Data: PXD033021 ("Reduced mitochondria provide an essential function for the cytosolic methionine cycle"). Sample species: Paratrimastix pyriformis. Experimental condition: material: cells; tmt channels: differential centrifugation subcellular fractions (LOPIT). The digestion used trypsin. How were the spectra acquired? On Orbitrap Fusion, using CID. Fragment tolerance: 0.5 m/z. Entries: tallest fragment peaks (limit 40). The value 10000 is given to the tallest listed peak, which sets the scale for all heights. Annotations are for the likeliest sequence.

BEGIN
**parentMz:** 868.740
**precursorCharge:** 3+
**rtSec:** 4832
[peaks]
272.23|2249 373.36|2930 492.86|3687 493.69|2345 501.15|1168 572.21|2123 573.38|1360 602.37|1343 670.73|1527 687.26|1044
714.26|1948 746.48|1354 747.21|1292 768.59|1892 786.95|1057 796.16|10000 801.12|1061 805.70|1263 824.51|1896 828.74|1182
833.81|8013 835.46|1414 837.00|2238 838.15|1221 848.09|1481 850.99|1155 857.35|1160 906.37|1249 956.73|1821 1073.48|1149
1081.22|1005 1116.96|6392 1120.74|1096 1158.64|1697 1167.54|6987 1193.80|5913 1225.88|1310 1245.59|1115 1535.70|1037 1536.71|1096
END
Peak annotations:
- 272.23: y2
- 373.36: y3
- 501.15: b3
- 572.21: b4
- 602.37: y6
- 687.26: b12++
- 746.48: y8
- 768.59: b13++
- 906.37: y9
- 1081.22: b19++
- 1116.96: b20++
- 1535.70: b13
- 1536.71: b13 isotope
Call: [TMT6plex]-GLTAPTGQC[Carbamidomethyl]EAGYYC[Carbamidomethyl]SGSAATPR
Confidence: fairly confident
Chemical formula: C106[13C]4H171N30[15N]O38S2; Calculated monoisotopic mass: 2603.1947 Da; Intensity explained: 27%; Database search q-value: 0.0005; Precursor neutral mass: 2603.198 Da; Stretches of unproven order: G1-T3, P5-G12, S16-G17, S18-A19, P22-R23